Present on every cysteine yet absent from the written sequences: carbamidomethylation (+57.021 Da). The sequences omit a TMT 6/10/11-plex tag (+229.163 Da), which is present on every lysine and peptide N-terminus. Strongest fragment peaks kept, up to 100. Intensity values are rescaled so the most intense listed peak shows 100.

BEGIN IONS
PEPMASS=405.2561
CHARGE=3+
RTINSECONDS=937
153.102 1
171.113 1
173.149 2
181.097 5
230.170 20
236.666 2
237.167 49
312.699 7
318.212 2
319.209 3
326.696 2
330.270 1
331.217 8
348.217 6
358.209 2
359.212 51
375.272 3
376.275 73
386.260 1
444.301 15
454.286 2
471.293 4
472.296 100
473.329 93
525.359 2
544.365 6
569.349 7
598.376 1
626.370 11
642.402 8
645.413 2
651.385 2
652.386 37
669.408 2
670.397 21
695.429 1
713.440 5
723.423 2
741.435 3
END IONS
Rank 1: ELPTAPK (confidence 99%)
Modifications: only the fixed ones | Chemical formula: C50[13C]8H98N10[15N]2O15 | Monoisotopic mass: 1212.7484 Da | Mass error: -1.6 ppm | Intensity explained: 89% | Cleavages seen: 6 of 6 | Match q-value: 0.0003 | Residues the ladder does not order: none
Fragment ions:
472.296: b2
473.329: y2
376.275: y1
359.212: b1
237.167: y2++
652.386: b4-H2O
670.397: b4
230.170: cleaved tag
444.301: a2
642.402: a4
331.217: a1
569.349: b3
544.365: y3
713.440: a5
741.435: b5
454.286: b2-H2O
723.423: b5-H2O
645.413: y4

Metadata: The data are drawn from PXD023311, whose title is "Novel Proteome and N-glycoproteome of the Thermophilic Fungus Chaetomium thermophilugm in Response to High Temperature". Sample from Thermochaetoides thermophila. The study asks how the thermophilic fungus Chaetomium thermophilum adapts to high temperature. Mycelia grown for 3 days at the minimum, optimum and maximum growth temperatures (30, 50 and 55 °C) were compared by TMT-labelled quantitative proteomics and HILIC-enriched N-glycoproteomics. Sample details: strain: CGMCC 3.17990; material: mycelium; medium: CCM medium; time: 3 days growth; temperature: 30, 50 and 55 °C mixed in one TMT set; fraction: 4. Peptides were produced with trypsin as the protease. The spectra come from Q Exactive Plus, and fragmentation was by HCD.